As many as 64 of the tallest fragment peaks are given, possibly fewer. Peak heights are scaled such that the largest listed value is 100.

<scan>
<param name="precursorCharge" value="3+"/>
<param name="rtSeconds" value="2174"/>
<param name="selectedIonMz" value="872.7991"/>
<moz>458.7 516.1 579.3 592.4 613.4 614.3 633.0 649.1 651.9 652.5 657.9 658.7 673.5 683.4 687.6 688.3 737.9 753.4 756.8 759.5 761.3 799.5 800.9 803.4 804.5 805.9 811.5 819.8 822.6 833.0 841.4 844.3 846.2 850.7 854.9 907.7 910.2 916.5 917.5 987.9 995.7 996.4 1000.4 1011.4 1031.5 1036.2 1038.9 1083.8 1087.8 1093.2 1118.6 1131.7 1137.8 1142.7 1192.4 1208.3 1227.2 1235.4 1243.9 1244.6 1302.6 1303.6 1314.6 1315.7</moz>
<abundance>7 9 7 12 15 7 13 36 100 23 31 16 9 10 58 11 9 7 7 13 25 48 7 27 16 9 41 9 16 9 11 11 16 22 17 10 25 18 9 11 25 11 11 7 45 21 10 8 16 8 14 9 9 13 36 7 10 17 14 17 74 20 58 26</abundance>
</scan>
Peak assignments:
458.7 y9^2
649.1 b12-H2O^2
651.9 y12^2
657.9 b12^2
687.6 y13^2
761.3 y14^2
799.5 b7
803.4 y8
804.5 y8 isotope
811.5 y15^2
907.7 b16^2
916.5 y9
917.5 y9 isotope
987.9 y18^2
995.7 b9
1000.4 b18^2
1031.5 y19^2
1087.8 y20^2
1093.2 b20^2
1142.7 b21^2
1192.4 b22^2
1302.6 y12
1303.6 y12 isotope
1314.6 b12
1315.7 b12 isotope
Peptide call: LSELLSRPVTFAPDC[Propionamide]LNAADVVSK
ID confidence: 70%
Alternative assignments: something unlisted (prob. 30%)

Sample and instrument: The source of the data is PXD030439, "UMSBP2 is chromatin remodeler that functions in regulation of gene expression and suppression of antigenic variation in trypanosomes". This sample is of Trypanosoma brucei origin. The sample: material: cell lysate; treatment: affinity pull-down with TbUMSBP2 bait; extract: high-salt eluate, SDS-PAGE gel band, tryptic digest. Digested with trypsin. Mass spectrometer: LTQ Orbitrap. Fragmentation method: CID. Low-resolution MS/MS; allow 0.5 m/z on fragment masses.